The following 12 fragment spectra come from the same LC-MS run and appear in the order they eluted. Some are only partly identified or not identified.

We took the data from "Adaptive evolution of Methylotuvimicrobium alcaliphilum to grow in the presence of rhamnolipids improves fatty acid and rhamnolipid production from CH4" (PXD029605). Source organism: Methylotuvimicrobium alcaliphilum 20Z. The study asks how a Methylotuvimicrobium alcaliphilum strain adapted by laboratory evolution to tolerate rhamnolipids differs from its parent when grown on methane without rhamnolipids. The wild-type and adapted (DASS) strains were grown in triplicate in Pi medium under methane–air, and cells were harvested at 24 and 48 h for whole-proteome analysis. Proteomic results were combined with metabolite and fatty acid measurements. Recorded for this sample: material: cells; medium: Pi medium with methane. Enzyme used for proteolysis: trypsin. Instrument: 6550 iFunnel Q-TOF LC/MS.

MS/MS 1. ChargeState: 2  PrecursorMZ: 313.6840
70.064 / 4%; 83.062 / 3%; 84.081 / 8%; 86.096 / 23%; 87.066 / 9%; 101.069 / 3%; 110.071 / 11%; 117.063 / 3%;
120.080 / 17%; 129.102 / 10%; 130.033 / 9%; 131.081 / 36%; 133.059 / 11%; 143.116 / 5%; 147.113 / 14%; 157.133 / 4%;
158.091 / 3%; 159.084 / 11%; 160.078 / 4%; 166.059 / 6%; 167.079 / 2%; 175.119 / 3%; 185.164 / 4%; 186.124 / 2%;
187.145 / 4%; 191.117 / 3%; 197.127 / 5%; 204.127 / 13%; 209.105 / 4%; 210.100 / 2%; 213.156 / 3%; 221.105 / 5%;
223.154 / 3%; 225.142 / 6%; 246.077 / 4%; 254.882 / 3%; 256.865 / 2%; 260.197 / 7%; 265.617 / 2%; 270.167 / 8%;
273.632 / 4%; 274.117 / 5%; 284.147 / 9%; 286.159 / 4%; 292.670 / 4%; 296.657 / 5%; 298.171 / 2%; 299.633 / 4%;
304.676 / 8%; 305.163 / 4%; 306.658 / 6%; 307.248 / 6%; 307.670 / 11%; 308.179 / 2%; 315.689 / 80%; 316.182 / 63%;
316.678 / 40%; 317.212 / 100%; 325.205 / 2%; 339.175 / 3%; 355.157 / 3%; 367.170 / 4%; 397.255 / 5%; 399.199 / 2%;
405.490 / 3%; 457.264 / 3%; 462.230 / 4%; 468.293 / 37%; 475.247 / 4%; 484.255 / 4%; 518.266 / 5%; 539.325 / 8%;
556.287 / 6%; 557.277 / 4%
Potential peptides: unassigned
Measured neutral mass: 625.353 Da

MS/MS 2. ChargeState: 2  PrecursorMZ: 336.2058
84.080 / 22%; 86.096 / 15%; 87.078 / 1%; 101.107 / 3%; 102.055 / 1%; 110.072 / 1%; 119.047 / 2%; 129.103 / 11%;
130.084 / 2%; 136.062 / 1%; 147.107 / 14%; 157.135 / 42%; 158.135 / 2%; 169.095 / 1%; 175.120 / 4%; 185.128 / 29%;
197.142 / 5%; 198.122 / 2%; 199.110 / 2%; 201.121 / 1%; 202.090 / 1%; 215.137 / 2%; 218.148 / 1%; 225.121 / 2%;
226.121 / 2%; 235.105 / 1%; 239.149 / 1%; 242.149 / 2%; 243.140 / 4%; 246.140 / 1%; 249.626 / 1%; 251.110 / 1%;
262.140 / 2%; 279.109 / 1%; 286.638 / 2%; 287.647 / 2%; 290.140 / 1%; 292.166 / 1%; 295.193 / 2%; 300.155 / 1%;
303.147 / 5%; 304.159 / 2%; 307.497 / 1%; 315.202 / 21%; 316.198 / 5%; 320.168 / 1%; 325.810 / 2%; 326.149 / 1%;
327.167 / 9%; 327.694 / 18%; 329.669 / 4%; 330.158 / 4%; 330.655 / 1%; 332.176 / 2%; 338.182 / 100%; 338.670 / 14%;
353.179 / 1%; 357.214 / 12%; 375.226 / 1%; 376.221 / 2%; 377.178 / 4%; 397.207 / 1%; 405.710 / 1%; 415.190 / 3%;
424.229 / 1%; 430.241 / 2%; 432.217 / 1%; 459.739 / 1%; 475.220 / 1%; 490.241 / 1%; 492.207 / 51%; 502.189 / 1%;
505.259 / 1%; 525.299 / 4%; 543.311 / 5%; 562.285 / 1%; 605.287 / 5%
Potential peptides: no reliable match
Measured neutral mass: 670.397 Da

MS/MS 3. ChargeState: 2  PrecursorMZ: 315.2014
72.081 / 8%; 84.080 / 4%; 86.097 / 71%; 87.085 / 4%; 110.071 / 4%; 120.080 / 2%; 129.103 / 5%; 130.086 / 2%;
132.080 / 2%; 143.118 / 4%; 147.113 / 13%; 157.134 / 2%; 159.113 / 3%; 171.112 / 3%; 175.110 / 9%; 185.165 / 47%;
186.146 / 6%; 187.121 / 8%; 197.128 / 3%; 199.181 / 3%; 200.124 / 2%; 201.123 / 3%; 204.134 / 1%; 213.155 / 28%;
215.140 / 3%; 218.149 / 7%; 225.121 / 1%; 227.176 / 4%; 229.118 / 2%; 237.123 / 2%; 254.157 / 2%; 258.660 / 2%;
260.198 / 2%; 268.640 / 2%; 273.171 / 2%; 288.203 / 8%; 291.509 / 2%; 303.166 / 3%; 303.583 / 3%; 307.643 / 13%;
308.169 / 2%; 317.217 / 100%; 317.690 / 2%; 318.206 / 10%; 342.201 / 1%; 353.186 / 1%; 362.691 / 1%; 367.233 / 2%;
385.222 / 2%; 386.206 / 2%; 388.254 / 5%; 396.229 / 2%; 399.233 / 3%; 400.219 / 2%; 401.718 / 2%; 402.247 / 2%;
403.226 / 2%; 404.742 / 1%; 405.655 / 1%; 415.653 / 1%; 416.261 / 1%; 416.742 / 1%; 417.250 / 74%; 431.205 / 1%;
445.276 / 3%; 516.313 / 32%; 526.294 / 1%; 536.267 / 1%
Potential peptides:
#1 LVGVGGK (0.25)
Measured neutral mass: 628.388 Da
Explained peaks: 147.11 [y1 +K] | 204.13 [y2 +G] | 417.25 [y5 +GVG] | 516.31 [y6 +V] | 258.66 [y6++] | 129.10 [y1-H2O] | 130.09 [y1-NH3] | 400.22 [y5-NH3] | 185.17 [a2] | 72.08 [imm. V] | 84.08 [imm. K-NH3] | 86.10 [imm. L/I]

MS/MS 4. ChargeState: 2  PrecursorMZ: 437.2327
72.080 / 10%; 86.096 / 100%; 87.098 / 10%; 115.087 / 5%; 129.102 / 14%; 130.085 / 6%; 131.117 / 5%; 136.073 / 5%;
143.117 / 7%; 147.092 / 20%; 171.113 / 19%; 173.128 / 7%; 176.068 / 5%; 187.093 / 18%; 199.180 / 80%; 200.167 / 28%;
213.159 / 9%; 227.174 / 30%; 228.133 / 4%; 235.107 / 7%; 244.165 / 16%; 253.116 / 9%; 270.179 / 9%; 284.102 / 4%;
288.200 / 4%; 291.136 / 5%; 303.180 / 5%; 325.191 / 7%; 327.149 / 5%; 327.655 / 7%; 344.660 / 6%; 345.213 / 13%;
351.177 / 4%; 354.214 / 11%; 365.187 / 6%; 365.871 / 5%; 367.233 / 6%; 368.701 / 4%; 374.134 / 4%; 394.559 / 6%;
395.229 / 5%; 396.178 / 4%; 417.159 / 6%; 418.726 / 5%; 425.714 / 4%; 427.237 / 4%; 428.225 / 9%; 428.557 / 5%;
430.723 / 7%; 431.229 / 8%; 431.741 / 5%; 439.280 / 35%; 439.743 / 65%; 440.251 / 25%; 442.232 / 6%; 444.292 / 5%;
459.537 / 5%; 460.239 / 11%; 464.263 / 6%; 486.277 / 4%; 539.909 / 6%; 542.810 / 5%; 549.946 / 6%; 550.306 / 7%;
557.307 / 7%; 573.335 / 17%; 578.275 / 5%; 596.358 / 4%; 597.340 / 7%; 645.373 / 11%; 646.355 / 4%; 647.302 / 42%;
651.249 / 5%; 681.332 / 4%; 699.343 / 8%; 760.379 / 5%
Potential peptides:
#1 LIDDEIR (0.30)
Measured neutral mass: 872.451 Da
Explained peaks: 288.20 [y2 +IR] | 647.30 [y5 +DDE] | 760.38 [y6 +I] | 227.17 [b2 +LI] | 699.34 [b6] | 681.33 [b6-H2O] | 199.18 [a2] | 428.23 [p-H2O++] | 86.10 [imm. L/I] | 87.10 [imm. L/I iso1]

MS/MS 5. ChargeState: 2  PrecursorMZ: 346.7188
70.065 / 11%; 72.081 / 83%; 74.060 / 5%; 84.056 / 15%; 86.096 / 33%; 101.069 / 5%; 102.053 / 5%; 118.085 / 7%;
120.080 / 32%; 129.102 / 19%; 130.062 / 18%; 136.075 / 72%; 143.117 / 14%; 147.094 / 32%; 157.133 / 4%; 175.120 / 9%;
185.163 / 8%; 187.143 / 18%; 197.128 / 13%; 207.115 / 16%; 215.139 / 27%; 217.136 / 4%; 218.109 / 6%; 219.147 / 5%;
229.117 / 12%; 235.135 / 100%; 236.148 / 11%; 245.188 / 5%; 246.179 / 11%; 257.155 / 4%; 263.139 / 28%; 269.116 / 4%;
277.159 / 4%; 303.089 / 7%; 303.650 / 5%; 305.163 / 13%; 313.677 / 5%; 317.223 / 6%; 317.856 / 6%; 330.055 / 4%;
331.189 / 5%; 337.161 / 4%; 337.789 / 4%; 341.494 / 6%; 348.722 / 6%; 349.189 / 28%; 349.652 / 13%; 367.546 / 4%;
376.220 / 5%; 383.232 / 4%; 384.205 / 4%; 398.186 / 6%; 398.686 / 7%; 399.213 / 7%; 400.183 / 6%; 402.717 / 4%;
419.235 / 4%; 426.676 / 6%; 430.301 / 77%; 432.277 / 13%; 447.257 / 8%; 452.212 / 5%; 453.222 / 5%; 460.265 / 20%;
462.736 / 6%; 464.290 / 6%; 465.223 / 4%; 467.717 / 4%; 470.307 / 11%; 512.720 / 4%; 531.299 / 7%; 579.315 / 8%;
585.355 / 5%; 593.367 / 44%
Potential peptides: unknown
Measured neutral mass: 691.423 Da

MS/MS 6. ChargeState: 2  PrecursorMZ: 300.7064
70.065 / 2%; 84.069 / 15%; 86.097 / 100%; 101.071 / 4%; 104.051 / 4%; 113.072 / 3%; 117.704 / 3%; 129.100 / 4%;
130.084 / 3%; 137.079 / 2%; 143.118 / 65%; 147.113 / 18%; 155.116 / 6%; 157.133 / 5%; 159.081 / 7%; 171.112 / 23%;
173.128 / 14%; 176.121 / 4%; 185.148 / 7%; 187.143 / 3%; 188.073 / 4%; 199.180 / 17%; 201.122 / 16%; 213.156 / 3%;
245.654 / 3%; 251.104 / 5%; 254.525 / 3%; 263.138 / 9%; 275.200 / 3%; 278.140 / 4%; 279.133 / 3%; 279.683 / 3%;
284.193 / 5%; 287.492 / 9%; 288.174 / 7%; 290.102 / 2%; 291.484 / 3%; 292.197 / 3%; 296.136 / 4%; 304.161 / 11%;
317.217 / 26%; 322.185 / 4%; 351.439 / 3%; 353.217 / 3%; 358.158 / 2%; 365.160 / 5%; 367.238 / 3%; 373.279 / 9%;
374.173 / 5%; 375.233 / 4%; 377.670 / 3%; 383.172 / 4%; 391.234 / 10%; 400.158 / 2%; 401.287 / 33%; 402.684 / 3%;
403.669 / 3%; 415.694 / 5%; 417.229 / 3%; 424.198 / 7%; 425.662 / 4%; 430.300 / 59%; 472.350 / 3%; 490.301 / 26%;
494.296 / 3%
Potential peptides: unknown
Measured neutral mass: 599.398 Da

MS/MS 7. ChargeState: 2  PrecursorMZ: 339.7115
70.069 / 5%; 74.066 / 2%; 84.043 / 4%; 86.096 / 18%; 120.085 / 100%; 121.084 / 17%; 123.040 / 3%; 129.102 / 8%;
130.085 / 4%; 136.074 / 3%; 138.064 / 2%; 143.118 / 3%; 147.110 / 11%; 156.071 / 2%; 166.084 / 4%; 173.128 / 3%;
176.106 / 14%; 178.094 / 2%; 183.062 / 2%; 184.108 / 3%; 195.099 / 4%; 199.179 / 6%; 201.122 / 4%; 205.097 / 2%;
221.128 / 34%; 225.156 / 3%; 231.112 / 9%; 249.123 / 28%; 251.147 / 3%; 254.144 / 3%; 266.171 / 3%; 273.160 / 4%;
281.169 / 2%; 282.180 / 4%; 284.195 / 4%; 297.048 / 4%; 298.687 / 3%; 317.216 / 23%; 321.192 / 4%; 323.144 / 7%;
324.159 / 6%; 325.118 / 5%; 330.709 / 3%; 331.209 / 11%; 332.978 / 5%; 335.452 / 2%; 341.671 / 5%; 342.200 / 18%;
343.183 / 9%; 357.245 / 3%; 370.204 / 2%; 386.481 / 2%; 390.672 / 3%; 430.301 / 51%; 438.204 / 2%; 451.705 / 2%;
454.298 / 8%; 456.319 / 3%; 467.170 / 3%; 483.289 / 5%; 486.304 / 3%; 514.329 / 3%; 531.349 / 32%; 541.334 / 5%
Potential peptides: no confident match
Measured neutral mass: 677.408 Da

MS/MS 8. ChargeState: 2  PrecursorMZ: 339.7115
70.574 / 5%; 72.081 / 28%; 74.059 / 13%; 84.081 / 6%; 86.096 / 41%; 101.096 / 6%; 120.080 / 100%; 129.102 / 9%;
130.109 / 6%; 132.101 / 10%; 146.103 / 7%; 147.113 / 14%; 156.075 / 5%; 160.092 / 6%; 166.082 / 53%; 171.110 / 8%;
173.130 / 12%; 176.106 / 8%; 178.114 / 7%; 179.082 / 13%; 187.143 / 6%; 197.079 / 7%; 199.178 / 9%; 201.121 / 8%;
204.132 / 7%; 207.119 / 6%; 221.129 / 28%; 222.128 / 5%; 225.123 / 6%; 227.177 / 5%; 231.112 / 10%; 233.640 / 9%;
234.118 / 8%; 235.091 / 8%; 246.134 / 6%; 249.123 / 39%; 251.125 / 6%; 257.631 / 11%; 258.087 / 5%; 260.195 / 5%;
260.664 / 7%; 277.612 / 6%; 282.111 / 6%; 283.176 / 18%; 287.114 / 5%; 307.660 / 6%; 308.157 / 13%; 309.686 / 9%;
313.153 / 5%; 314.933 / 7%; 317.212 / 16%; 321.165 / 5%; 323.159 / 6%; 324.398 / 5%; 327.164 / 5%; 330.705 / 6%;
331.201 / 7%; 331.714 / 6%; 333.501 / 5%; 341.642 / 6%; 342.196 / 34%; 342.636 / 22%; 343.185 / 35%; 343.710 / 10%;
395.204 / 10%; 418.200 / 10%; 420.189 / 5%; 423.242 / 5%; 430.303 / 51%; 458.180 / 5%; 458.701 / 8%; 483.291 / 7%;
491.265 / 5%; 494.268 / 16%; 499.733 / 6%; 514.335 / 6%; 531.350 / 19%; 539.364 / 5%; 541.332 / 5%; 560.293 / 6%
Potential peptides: no peptide assigned
Measured neutral mass: 677.408 Da

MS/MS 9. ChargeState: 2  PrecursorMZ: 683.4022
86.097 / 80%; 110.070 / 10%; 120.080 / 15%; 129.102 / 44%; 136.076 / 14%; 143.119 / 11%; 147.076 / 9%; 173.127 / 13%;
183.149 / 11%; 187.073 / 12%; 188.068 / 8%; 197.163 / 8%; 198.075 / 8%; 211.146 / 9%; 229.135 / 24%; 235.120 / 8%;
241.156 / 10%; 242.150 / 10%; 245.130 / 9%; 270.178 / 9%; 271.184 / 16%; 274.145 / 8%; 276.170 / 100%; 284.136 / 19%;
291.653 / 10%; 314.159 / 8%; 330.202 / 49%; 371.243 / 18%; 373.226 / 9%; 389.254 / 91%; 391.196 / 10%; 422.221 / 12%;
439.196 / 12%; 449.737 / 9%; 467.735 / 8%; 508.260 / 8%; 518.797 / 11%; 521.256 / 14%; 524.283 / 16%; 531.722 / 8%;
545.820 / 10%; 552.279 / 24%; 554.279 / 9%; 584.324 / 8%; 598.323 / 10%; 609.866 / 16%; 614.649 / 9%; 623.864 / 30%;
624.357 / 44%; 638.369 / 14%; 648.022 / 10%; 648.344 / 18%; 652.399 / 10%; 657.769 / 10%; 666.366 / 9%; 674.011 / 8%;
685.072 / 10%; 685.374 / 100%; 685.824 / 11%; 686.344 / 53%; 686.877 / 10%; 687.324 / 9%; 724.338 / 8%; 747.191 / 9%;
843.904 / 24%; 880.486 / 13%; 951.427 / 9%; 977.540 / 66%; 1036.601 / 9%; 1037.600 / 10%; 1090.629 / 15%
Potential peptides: no reliable match
Measured neutral mass: 1364.790 Da

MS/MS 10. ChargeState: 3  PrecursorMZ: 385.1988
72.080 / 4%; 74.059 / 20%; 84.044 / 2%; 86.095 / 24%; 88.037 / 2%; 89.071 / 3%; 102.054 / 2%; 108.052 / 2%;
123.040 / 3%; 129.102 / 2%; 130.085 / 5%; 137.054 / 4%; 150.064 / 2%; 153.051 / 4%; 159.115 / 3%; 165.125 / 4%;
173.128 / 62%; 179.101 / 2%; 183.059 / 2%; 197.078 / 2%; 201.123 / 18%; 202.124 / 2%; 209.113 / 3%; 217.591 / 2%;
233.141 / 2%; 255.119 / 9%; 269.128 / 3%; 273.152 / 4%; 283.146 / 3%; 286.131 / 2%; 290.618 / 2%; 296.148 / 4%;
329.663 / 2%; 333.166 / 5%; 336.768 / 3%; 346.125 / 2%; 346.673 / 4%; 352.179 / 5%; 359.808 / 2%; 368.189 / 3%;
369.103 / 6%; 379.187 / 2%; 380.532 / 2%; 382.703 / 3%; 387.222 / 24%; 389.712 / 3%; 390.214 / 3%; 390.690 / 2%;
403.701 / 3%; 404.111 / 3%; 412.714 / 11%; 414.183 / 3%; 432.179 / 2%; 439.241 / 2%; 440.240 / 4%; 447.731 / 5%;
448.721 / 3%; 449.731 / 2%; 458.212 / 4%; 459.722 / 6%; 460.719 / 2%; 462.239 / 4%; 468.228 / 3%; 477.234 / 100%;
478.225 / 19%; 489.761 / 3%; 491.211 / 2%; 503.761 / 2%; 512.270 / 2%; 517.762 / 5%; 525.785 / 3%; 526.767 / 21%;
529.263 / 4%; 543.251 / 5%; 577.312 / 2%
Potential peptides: no peptide assigned
Measured neutral mass: 1152.575 Da

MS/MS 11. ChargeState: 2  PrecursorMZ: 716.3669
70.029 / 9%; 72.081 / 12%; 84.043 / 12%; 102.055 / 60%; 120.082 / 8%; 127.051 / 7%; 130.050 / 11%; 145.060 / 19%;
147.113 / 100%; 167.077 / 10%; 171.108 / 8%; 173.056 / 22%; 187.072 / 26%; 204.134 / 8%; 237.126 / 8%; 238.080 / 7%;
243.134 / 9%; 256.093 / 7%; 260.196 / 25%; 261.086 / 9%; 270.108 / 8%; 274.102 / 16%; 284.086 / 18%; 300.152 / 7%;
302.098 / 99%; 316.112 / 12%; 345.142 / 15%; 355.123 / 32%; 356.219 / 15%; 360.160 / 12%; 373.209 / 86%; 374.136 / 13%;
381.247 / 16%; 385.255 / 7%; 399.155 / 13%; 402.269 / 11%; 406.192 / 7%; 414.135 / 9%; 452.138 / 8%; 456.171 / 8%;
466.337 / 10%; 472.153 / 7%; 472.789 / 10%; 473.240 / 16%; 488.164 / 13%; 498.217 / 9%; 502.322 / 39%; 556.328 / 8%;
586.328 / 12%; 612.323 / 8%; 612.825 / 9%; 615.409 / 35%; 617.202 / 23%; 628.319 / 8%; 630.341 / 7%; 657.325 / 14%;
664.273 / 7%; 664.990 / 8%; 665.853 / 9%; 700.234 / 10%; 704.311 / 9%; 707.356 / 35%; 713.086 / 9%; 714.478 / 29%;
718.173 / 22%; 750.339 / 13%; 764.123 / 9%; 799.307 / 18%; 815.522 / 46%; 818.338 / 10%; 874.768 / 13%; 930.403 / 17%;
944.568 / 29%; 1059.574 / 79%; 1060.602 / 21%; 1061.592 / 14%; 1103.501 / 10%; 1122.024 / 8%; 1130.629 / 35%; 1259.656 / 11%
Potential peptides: no reliable match
Measured neutral mass: 1430.719 Da

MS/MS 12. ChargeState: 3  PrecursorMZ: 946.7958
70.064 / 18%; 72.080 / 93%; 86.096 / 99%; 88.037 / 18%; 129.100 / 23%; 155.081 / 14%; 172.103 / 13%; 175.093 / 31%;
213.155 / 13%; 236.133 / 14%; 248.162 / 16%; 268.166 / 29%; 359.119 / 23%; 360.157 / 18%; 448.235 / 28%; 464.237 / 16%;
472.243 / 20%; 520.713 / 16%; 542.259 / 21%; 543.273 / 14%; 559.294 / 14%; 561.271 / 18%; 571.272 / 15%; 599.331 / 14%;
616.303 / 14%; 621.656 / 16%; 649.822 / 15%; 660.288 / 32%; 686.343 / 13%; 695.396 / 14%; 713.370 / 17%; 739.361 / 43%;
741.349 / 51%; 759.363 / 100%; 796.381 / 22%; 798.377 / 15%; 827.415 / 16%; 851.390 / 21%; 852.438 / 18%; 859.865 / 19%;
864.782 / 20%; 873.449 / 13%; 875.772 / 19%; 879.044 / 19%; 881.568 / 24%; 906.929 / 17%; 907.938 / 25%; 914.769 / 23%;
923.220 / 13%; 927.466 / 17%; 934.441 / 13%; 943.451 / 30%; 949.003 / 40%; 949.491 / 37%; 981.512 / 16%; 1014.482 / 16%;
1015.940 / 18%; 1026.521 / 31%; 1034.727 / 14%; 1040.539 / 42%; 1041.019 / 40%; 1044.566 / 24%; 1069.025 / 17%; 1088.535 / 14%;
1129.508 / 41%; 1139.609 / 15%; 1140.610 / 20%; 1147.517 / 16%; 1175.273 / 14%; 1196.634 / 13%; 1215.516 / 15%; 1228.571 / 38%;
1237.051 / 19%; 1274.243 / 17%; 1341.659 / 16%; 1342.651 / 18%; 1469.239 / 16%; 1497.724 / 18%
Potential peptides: unidentified
Measured neutral mass: 2837.366 Da
Some peaks fit a peptide that may have been co-isolated: QAPDFTVPAVLGNGEIVDAFNFSEATK [z=3] - 248.16 [y2] | 759.36 [b7] | 796.38 [y7] | 943.45 [y8] | 1026.52 [b10] | 1139.61 [b11] | 1196.63 [b12]